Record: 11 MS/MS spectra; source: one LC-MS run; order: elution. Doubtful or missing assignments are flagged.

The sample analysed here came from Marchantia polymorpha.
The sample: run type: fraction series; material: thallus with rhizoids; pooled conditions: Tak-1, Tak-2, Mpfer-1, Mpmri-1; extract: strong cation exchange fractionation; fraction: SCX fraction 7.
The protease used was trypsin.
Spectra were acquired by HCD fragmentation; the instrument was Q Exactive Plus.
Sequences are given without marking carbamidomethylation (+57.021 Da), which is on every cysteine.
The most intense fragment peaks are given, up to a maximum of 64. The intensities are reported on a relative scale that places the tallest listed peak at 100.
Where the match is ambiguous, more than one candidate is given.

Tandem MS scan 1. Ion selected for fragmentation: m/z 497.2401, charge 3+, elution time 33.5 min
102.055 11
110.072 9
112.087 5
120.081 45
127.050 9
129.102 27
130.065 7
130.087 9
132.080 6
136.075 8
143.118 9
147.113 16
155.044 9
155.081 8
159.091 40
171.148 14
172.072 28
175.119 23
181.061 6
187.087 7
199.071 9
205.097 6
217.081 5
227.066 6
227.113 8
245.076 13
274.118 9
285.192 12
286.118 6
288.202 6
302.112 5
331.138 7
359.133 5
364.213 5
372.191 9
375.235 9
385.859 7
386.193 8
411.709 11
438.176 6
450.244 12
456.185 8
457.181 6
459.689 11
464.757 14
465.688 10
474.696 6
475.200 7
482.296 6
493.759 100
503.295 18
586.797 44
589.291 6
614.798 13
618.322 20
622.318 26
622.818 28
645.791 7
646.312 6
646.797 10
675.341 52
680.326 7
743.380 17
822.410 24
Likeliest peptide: EDAWSRPGGGGGVSR as its M+2 isotope
Assignment confidence: 90%
Labelled peaks:
102.055 11 a1
110.072 9 ?
112.087 5 immonium R-NH3
120.081 45 ?
127.050 9 ?
129.102 27 ?
130.065 7 ?
130.087 9 ?
132.080 6 ?
136.075 8 ?
143.118 9 ?
147.113 16 ?
155.044 9 ?
155.081 8 ?
159.091 40 immonium W
171.148 14 ?
172.072 28 int(GGG)
175.119 23 y1
181.061 6 ?
187.087 7 ?
199.071 9 ?
205.097 6 ?
217.081 5 a2
227.066 6 b2-H2O
227.113 8 ?
245.076 13 b2
274.118 9 ?
285.192 12 ?
286.118 6 ?
288.202 6 ?
302.112 5 ?
331.138 7 ?
359.133 5 ?
364.213 5 ?
372.191 9 y9++
375.235 9 ?
385.859 7 ?
386.193 8 ?
411.709 11 ?
438.176 6 ?
450.244 12 y10++
456.185 8 ?
457.181 6 ?
459.689 11 ?
464.757 14 ?
465.688 10 ?
474.696 6 ?
475.200 7 ?
482.296 6 ?
493.759 100 y11++
503.295 18 ?
586.797 44 y12++
589.291 6 ?
614.798 13 ?
618.322 20 ?
622.318 26 y13++
622.818 28 y13++ M+1
645.791 7 ?
646.312 6 ?
646.797 10 ?
675.341 52 ?
680.326 7 ?
743.380 17 y9
822.410 24 ?

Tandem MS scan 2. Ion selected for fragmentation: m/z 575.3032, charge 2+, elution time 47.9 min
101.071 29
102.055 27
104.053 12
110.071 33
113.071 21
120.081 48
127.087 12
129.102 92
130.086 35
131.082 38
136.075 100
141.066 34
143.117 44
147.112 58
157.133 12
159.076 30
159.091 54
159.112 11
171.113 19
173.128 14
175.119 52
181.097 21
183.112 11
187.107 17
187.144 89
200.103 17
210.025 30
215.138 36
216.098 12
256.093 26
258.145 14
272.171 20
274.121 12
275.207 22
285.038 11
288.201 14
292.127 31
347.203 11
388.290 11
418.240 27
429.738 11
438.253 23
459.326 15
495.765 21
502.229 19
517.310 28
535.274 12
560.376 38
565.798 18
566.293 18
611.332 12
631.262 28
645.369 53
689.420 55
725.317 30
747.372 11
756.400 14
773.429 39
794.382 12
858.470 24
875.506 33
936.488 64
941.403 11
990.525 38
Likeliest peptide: GTDWETALKK as its M+1 isotope
Assignment confidence: 99%
Labelled peaks:
101.071 29 ?
102.055 27 immonium E
104.053 12 ?
110.071 33 ?
113.071 21 ?
120.081 48 ?
127.087 12 ?
129.102 92 y1-H2O
130.086 35 y1-NH3
131.082 38 a2
136.075 100 ?
141.066 34 b2-H2O
143.117 44 ?
147.112 58 y1
157.133 12 ?
159.076 30 b2
159.091 54 immonium W
159.112 11 ?
171.113 19 ?
173.128 14 ?
175.119 52 ?
181.097 21 ?
183.112 11 ?
187.107 17 ?
187.144 89 ?
200.103 17 ?
210.025 30 ?
215.138 36 ?
216.098 12 ?
256.093 26 b3-H2O
258.145 14 ?
272.171 20 ?
274.121 12 ?
275.207 22 y2
285.038 11 ?
288.201 14 ?
292.127 31 ?
347.203 11 ?
388.290 11 y3
418.240 27 ?
429.738 11 y7-NH3++
438.253 23 y7++
459.326 15 y4
495.765 21 y8++
502.229 19 ?
517.310 28 ?
535.274 12 ?
560.376 38 y5
565.798 18 precursor-H2O++
566.293 18 ?
611.332 12 ?
631.262 28 ?
645.369 53 ?
689.420 55 y6
725.317 30 ?
747.372 11 ?
756.400 14 ?
773.429 39 ?
794.382 12 ?
858.470 24 y7-NH3
875.506 33 ?
936.488 64 ?
941.403 11 ?
990.525 38 y8

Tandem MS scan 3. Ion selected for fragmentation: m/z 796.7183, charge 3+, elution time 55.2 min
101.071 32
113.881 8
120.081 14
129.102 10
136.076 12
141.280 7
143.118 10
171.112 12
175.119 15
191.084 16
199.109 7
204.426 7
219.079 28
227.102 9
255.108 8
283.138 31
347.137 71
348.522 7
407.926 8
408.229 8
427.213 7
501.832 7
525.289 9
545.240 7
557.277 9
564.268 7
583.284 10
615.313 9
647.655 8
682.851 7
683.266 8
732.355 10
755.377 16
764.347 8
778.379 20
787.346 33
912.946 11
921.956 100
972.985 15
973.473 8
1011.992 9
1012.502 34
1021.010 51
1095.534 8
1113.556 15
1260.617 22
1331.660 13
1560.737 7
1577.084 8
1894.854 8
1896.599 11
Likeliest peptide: M(+15.99)AQPTPGQTQAFTGTVTEHNVR as its M+1 isotope
Assignment confidence: 90%
Labelled peaks:
101.071 32 immonium Q
113.881 8 ?
120.081 14 immonium F
129.102 10 ?
136.076 12 ?
141.280 7 ?
143.118 10 ?
171.112 12 int(PT-CO)
175.119 15 y1
191.084 16 a2
199.109 7 int(PT)
204.426 7 ?
219.079 28 b2
227.102 9 ?
255.108 8 ?
283.138 31 b3-CH4SO
347.137 71 b3
348.522 7 ?
407.926 8 ?
408.229 8 ?
427.213 7 ?
501.832 7 ?
525.289 9 y4
545.240 7 b5
557.277 9 y10++
564.268 7 ?
583.284 10 int(PGQTQA)
615.313 9 ?
647.655 8 ?
682.851 7 ?
683.266 8 ?
732.355 10 ?
755.377 16 y6
764.347 8 ?
778.379 20 ?
787.346 33 ?
912.946 11 y17-H2O++
921.956 100 y17++
972.985 15 ?
973.473 8 ?
1011.992 9 y19-H2O++
1012.502 34 y9
1021.010 51 y19++
1095.534 8 y10-H2O
1113.556 15 y10
1260.617 22 y11
1331.660 13 y12
1560.737 7 ?
1577.084 8 ?
1894.854 8 ?
1896.599 11 ?

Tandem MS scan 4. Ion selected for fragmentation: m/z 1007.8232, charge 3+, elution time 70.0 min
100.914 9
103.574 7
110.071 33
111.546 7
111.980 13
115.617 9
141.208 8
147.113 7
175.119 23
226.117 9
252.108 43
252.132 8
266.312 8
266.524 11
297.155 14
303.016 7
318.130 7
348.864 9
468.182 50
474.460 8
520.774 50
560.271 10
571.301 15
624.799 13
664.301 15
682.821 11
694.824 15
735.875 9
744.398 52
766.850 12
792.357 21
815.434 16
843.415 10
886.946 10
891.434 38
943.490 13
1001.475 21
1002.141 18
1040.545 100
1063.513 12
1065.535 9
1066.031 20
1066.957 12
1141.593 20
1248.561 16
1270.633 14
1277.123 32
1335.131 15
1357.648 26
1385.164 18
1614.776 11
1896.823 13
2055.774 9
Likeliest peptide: HNTDPVQVDLESAGSLSETPQAPENTKR as its M+1 isotope
Assignment confidence: 99%
Labelled peaks:
100.914 9 ?
103.574 7 ?
110.071 33 immonium H
111.546 7 ?
111.980 13 ?
115.617 9 ?
141.208 8 ?
147.113 7 ?
175.119 23 y1
226.117 9 int(PQ)
252.108 43 b2
252.132 8 ?
266.312 8 ?
266.524 11 ?
297.155 14 int(PQA)
303.016 7 ?
318.130 7 int(SET)
348.864 9 ?
468.182 50 b4
474.460 8 ?
520.774 50 y9++
560.271 10 b10++
571.301 15 y10++
624.799 13 b11++
664.301 15 b6
682.821 11 ?
694.824 15 b13-H2O++
735.875 9 y13++
744.398 52 y6
766.850 12 b15-H2O++
792.357 21 b7
815.434 16 y7
843.415 10 y16++
886.946 10 y17++
891.434 38 b8
943.490 13 y8
1001.475 21 precursor-H2O+++
1002.141 18 ?
1040.545 100 y9
1063.513 12 ?
1065.535 9 y20++
1066.031 20 y20++ M+1
1066.957 12 ?
1141.593 20 y10
1248.561 16 b11
1270.633 14 y11
1277.123 32 y24++
1335.131 15 ?
1357.648 26 y12
1385.164 18 y26++
1614.776 11 y15
1896.823 13 ?
2055.774 9 ?

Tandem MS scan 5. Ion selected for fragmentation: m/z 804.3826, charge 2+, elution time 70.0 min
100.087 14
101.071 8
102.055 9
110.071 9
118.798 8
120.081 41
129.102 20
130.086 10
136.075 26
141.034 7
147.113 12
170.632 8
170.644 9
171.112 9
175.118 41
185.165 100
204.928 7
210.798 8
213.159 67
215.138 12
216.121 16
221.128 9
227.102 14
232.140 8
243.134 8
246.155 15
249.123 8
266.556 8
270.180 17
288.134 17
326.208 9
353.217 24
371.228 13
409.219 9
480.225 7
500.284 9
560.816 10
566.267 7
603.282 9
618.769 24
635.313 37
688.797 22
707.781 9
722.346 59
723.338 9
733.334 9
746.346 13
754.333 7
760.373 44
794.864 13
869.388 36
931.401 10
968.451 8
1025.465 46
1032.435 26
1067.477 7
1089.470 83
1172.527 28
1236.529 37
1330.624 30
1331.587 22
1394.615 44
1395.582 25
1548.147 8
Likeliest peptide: LVGTFGYM(+15.99)SPEYAR as its M+1 isotope
Assignment confidence: 99%
Labelled peaks:
100.087 14 ?
101.071 8 ?
102.055 9 immonium E
110.071 9 ?
118.798 8 ?
120.081 41 immonium F
129.102 20 ?
130.086 10 ?
136.075 26 immonium Y
141.034 7 ?
147.113 12 ?
170.632 8 ?
170.644 9 ?
171.112 9 ?
175.118 41 y1
185.165 100 a2
204.928 7 ?
210.798 8 ?
213.159 67 b2
215.138 12 ?
216.121 16 ?
221.128 9 int(TF-CO)
227.102 14 int(PE)
232.140 8 ?
243.134 8 ?
246.155 15 y2
249.123 8 int(TF)
266.556 8 ?
270.180 17 b3
288.134 17 ?
326.208 9 ?
353.217 24 b4-H2O
371.228 13 b4
409.219 9 y3
480.225 7 ?
500.284 9 b5-H2O
560.816 10 ?
566.267 7 ?
603.282 9 ?
618.769 24 y10++
635.313 37 y5
688.797 22 y12-H2O++
707.781 9 ?
722.346 59 y6
723.338 9 ?
733.334 9 ?
746.346 13 ?
754.333 7 ?
760.373 44 ?
794.864 13 precursor-H2O++
869.388 36 y7
931.401 10 ?
968.451 8 y8-CH4SO
1025.465 46 y9-CH4SO
1032.435 26 y8
1067.477 7 ?
1089.470 83 y9
1172.527 28 y10-CH4SO
1236.529 37 y10
1330.624 30 ?
1331.587 22 ?
1394.615 44 y12
1395.582 25 ?
1548.147 8 ?

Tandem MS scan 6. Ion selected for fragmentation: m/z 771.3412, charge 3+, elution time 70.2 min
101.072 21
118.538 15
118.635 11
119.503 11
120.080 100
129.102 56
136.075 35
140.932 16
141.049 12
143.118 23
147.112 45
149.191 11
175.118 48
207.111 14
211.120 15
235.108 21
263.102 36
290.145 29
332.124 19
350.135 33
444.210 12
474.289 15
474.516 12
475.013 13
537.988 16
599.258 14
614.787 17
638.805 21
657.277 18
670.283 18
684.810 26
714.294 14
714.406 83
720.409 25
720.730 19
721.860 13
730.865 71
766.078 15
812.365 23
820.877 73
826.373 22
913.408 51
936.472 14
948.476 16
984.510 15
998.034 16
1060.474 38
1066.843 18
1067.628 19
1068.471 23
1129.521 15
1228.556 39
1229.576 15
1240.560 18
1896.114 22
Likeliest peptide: FDSFSSPSNNPAFSGVAGHDDR as its M+1 isotope
Assignment confidence: 99%
Labelled peaks:
101.072 21 ?
118.538 15 ?
118.635 11 ?
119.503 11 ?
120.080 100 immonium F
129.102 56 ?
136.075 35 ?
140.932 16 ?
141.049 12 ?
143.118 23 ?
147.112 45 ?
149.191 11 ?
175.118 48 y1
207.111 14 ?
211.120 15 ?
235.108 21 a2
263.102 36 b2
290.145 29 y2
332.124 19 b3-H2O
350.135 33 b3
444.210 12 ?
474.289 15 ?
474.516 12 ?
475.013 13 ?
537.988 16 ?
599.258 14 y5
614.787 17 y12++
638.805 21 ?
657.277 18 ?
670.283 18 y6
684.810 26 ?
714.294 14 ?
714.406 83 ?
720.409 25 ?
720.730 19 ?
721.860 13 ?
730.865 71 ?
766.078 15 ?
812.365 23 y16-NH3++
820.877 73 y16++
826.373 22 y8
913.408 51 y9
936.472 14 ?
948.476 16 ?
984.510 15 ?
998.034 16 ?
1060.474 38 y10
1066.843 18 ?
1067.628 19 ?
1068.471 23 ?
1129.521 15 ?
1228.556 39 y12
1229.576 15 ?
1240.560 18 ?
1896.114 22 ?

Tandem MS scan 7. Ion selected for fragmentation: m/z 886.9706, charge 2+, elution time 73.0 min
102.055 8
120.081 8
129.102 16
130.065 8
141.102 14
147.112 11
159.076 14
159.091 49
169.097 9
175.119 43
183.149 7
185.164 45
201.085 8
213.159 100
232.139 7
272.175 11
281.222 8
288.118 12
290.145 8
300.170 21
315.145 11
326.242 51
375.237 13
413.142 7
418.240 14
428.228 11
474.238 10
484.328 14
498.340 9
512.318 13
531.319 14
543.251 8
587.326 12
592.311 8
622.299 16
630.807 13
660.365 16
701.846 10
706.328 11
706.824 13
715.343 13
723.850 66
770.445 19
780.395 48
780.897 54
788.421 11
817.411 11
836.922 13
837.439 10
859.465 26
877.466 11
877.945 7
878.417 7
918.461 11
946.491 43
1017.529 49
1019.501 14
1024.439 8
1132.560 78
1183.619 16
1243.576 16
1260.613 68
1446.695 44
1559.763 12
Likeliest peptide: VLLWQDASAQEIKDR as its M+1 isotope
Assignment confidence: 99%
Labelled peaks:
102.055 8 immonium E
120.081 8 ?
129.102 16 ?
130.065 8 ?
141.102 14 ?
147.112 11 ?
159.076 14 int(AS)
159.091 49 immonium W
169.097 9 ?
175.119 43 y1
183.149 7 ?
185.164 45 a2
201.085 8 ?
213.159 100 b2
232.139 7 ?
272.175 11 int(LW-CO)
281.222 8 ?
288.118 12 ?
290.145 8 y2
300.170 21 int(LW)
315.145 11 int(WQ)
326.242 51 b3
375.237 13 ?
413.142 7 ?
418.240 14 y3
428.228 11 int(LWQ)
474.238 10 ?
484.328 14 a4
498.340 9 ?
512.318 13 b4
531.319 14 y4
543.251 8 int(LWQD)
587.326 12 ?
592.311 8 ?
622.299 16 y11-NH3++
630.807 13 y11++
660.365 16 y5
701.846 10 ?
706.328 11 ?
706.824 13 ?
715.343 13 y12-NH3++
723.850 66 y12++
770.445 19 ?
780.395 48 y13++
780.897 54 y13++ M+1
788.421 11 y6
817.411 11 ?
836.922 13 ?
837.439 10 ?
859.465 26 y7
877.466 11 precursor-H2O++
877.945 7 precursor-NH3++
878.417 7 ?
918.461 11 ?
946.491 43 y8
1017.529 49 y9
1019.501 14 ?
1024.439 8 ?
1132.560 78 y10
1183.619 16 ?
1243.576 16 y11-NH3
1260.613 68 y11
1446.695 44 y12
1559.763 12 y13

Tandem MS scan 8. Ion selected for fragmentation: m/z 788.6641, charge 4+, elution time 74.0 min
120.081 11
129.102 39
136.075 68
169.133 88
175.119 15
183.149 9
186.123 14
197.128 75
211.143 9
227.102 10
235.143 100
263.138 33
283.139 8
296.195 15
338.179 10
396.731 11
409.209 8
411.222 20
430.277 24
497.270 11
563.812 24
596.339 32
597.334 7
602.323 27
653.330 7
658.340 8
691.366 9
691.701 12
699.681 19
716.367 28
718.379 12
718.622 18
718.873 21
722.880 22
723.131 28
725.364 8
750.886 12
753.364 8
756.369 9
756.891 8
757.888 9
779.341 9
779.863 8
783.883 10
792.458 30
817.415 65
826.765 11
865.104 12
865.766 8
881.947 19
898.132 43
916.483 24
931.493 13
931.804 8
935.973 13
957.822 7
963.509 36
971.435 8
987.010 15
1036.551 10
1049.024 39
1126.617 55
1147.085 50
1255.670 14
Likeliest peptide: YVPVVDGKPVPEGTEAEKEPLVTNGDALAR as its M+1 isotope
Assignment confidence: 99%
Labelled peaks:
120.081 11 ?
129.102 39 ?
136.075 68 immonium Y
169.133 88 int(VP-CO)
175.119 15 y1
183.149 9 int(PL-CO)
186.123 14 int(GK)
197.128 75 int(VP)
211.143 9 int(PL)
227.102 10 int(PE)
235.143 100 a2
263.138 33 b2
283.139 8 ?
296.195 15 int(VPV)
338.179 10 ?
396.731 11 ?
409.209 8 y8++
411.222 20 int(PVVD)
430.277 24 y4
497.270 11 ?
563.812 24 y11++
596.339 32 int(PVVDGK)
597.334 7 ?
602.323 27 y6
653.330 7 ?
658.340 8 ?
691.366 9 ?
691.701 12 ?
699.681 19 y20+++
716.367 28 y7
718.379 12 ?
718.622 18 ?
718.873 21 ?
722.880 22 y28++++
723.131 28 y28++++ M+1
725.364 8 ?
750.886 12 ?
753.364 8 ?
756.369 9 ?
756.891 8 ?
757.888 9 ?
779.341 9 ?
779.863 8 ?
783.883 10 ?
792.458 30 ?
817.415 65 y8
826.765 11 y24+++
865.104 12 y25+++
865.766 8 ?
881.947 19 ?
898.132 43 y26+++
916.483 24 y9
931.493 13 ?
931.804 8 ?
935.973 13 y18++
957.822 7 ?
963.509 36 y28+++
971.435 8 ?
987.010 15 ?
1036.551 10 ?
1049.024 39 y20++
1126.617 55 y11
1147.085 50 y22++
1255.670 14 y12

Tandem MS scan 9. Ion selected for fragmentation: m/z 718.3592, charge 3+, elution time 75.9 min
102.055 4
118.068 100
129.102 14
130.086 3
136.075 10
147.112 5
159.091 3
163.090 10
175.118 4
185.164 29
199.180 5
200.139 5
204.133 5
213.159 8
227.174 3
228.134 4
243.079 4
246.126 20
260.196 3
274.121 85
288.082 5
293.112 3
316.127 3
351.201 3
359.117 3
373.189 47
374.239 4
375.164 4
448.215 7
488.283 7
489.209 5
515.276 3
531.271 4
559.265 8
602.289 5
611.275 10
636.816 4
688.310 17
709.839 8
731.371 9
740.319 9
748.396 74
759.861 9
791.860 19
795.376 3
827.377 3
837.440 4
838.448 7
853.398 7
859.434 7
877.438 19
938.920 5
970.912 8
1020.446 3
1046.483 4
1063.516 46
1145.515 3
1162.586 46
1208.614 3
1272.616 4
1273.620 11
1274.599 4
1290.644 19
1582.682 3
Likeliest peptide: KLPGPVVGEEYELEYGTDR as its M+2 isotope
Assignment confidence: 75%
Labelled peaks:
102.055 4 immonium E
118.068 100 ?
129.102 14 ?
130.086 3 ?
136.075 10 immonium Y
147.112 5 ?
159.091 3 ?
163.090 10 ?
175.118 4 y1
185.164 29 ?
199.180 5 ?
200.139 5 ?
204.133 5 ?
213.159 8 ?
227.174 3 ?
228.134 4 ?
243.079 4 ?
246.126 20 ?
260.196 3 ?
274.121 85 ?
288.082 5 ?
293.112 3 ?
316.127 3 ?
351.201 3 ?
359.117 3 ?
373.189 47 ?
374.239 4 ?
375.164 4 ?
448.215 7 y4
488.283 7 ?
489.209 5 ?
515.276 3 ?
531.271 4 ?
559.265 8 ?
602.289 5 ?
611.275 10 y5
636.816 4 ?
688.310 17 ?
709.839 8 ?
731.371 9 ?
740.319 9 y6
748.396 74 ?
759.861 9 ?
791.860 19 ?
795.376 3 ?
827.377 3 ?
837.440 4 ?
838.448 7 ?
853.398 7 y7
859.434 7 ?
877.438 19 ?
938.920 5 ?
970.912 8 ?
1020.446 3 ?
1046.483 4 ?
1063.516 46 ?
1145.515 3 y9
1162.586 46 ?
1208.614 3 ?
1272.616 4 ?
1273.620 11 ?
1274.599 4 ?
1290.644 19 ?
1582.682 3 ?

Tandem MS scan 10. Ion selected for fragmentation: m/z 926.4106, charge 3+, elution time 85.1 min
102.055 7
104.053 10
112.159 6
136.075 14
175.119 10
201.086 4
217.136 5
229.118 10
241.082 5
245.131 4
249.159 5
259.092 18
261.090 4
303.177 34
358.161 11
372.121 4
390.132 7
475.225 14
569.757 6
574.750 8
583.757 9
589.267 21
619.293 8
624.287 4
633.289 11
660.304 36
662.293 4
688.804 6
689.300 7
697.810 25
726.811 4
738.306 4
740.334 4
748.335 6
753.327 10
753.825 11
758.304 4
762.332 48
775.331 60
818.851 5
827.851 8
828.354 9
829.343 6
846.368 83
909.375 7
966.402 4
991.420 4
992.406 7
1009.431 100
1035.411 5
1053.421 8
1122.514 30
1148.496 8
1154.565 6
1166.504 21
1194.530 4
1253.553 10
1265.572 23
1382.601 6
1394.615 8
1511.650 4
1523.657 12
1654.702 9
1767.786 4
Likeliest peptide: AEDGLDHGNGSLVEEMLYADANGDGAR as its M+1 isotope
Assignment confidence: 99%
Labelled peaks:
102.055 7 immonium E
104.053 10 immonium M
112.159 6 ?
136.075 14 immonium Y
175.119 10 y1
201.086 4 b2
217.136 5 int(ML-CO)
229.118 10 int(LD)
241.082 5 int(EE-H2O)
245.131 4 int(ML)
249.159 5 ?
259.092 18 int(EE)
261.090 4 int(EM)
303.177 34 y3
358.161 11 int(VEE)
372.121 4 int(EEM-H2O)
390.132 7 int(EEM)
475.225 14 y5
569.757 6 ?
574.750 8 b12-H2O++
583.757 9 b12++
589.267 21 y6
619.293 8 ?
624.287 4 b13-H2O++
633.289 11 b13++
660.304 36 y7
662.293 4 ?
688.804 6 b14-H2O++
689.300 7 b14-NH3++
697.810 25 b14++
726.811 4 ?
738.306 4 b7
740.334 4 ?
748.335 6 ?
753.327 10 b15-H2O++
753.825 11 b15-NH3++
758.304 4 y8-NH3
762.332 48 b15++
775.331 60 y8
818.851 5 b16-H2O++
827.851 8 b16++
828.354 9 y9-H2O
829.343 6 y9-NH3
846.368 83 y9
909.375 7 b9
966.402 4 ?
991.420 4 y10-H2O
992.406 7 y10-NH3
1009.431 100 y10
1035.411 5 b11-H2O
1053.421 8 b11
1122.514 30 y11
1148.496 8 b12-H2O
1154.565 6 ?
1166.504 21 b12
1194.530 4 ?
1253.553 10 y12
1265.572 23 b13
1382.601 6 y13
1394.615 8 b14
1511.650 4 y14
1523.657 12 b15
1654.702 9 b16
1767.786 4 b17

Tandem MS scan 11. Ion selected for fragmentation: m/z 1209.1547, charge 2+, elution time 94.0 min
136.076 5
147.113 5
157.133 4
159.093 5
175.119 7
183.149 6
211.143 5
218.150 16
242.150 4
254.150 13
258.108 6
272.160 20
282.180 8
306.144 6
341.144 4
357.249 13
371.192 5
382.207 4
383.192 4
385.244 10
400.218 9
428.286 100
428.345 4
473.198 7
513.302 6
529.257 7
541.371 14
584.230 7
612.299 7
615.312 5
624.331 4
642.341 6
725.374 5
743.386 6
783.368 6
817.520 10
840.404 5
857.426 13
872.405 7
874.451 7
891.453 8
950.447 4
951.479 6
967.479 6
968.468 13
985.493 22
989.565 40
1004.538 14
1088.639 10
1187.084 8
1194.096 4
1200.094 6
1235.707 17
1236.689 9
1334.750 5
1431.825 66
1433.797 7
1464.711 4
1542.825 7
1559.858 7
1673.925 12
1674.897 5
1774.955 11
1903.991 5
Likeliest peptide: ISAIQETNQPVFVGDYLLPIAK as its M+1 isotope
Assignment confidence: 90%
Labelled peaks:
136.076 5 immonium Y
147.113 5 y1
157.133 4 ?
159.093 5 ?
175.119 7 ?
183.149 6 int(LP-CO)
211.143 5 int(LP)
218.150 16 y2
242.150 4 int(IQ)
254.150 13 b3-H2O
258.108 6 int(QE)
272.160 20 b3
282.180 8 int(PIA)
306.144 6 ?
341.144 4 ?
357.249 13 a4
371.192 5 int(IQE)
382.207 4 ?
383.192 4 ?
385.244 10 b4
400.218 9 int(SAIQ)
428.286 100 y4
428.345 4 ?
473.198 7 int(QETN)
513.302 6 b5
529.257 7 ?
541.371 14 y5
584.230 7 ?
612.299 7 ?
615.312 5 int(PVFVGD)
624.331 4 b6-H2O
642.341 6 b6
725.374 5 b7-H2O
743.386 6 b7
783.368 6 ?
817.520 10 y7
840.404 5 b8-NH3
857.426 13 b8
872.405 7 ?
874.451 7 ?
891.453 8 ?
950.447 4 ?
951.479 6 ?
967.479 6 b9-H2O
968.468 13 b9-NH3
985.493 22 b9
989.565 40 y9
1004.538 14 ?
1088.639 10 y10
1187.084 8 ?
1194.096 4 ?
1200.094 6 ?
1235.707 17 y11
1236.689 9 ?
1334.750 5 y12
1431.825 66 y13
1433.797 7 ?
1464.711 4 ?
1542.825 7 ?
1559.858 7 y14
1673.925 12 y15
1674.897 5 ?
1774.955 11 y16
1903.991 5 y17